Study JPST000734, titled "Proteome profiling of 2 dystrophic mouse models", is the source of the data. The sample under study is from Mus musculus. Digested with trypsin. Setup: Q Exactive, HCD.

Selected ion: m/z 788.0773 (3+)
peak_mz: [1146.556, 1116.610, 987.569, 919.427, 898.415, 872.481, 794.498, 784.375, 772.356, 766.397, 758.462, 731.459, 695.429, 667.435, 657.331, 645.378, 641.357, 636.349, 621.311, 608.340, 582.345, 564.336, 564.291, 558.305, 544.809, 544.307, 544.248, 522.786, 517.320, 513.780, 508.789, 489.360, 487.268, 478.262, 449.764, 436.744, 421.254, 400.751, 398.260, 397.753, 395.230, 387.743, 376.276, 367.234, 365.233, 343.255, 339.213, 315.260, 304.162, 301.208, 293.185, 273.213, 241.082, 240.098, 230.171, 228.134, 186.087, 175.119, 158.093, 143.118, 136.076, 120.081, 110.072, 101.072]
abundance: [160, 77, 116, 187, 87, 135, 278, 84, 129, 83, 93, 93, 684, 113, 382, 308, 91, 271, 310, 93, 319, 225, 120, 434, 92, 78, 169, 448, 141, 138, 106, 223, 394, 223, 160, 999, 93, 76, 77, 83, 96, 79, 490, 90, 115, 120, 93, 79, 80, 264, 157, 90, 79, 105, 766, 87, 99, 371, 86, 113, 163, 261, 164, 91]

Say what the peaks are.
* 101.072 = immonium Q
* 120.081 = immonium F
* 136.076 = immonium Y
* 158.093 = y_1-NH3
* 175.119 = y_1
* 230.171 = whole tag
* 273.213 = a_1
* 301.208 = b_1
* 395.230 = int(PPSI)
* 398.260 = b_2
* 564.291 = y_5
* 564.336 = b_4-H2O
* 582.345 = b_4
* 621.311 = y_6
* 667.435 = a_5
* 695.429 = b_5
* 784.375 = y_7
* 794.498 = b_6
* 898.415 = y_8

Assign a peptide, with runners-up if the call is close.
1. [TMT6plex]-APPSIVLGQEQDNYGGGFQR	strong, 90%